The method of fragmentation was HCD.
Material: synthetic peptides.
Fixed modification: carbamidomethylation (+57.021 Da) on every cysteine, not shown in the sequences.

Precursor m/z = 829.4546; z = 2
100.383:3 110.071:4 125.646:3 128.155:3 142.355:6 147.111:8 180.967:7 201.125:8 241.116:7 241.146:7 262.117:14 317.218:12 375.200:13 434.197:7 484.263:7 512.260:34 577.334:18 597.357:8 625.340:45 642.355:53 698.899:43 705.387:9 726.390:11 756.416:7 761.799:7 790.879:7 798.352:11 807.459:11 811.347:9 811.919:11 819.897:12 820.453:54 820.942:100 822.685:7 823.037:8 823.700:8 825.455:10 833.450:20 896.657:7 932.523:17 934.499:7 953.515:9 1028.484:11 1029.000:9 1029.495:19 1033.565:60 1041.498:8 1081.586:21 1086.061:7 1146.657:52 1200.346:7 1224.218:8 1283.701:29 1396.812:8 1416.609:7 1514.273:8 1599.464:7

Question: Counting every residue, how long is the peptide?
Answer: Peptide length = 14 residues.

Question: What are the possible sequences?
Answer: NFLHLTVQQPYGLK - 0.99

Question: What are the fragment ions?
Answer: 820.942 precursor-NH3++, 1033.565 y9+, 820.453 precursor-H2O++, 642.355 y11++, 1146.657 y10+, 625.340 b5+, 698.899 y12++, 512.260 b4+, 1283.701 y11+, 1081.586 b9+, 833.450 y7+, 577.334 y5+, 932.523 y8+, 262.117 b2+, 375.200 b3+, 317.218 y3+, 726.390 b6+, 807.459 b7-H2O+, 825.455 b7+, 705.387 y6+, 953.515 b8+, 201.125 internal-TV, 1396.812 y12+, 147.111 y1+, 484.263 a4+, 756.416 b13++, 110.071 H immonium

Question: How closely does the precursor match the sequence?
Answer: Computed m/z 829.4567, giving -2.5 ppm error.

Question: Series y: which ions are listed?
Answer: y1, y3, y5, y6, y7, y8, y9, y10, y11 and y12.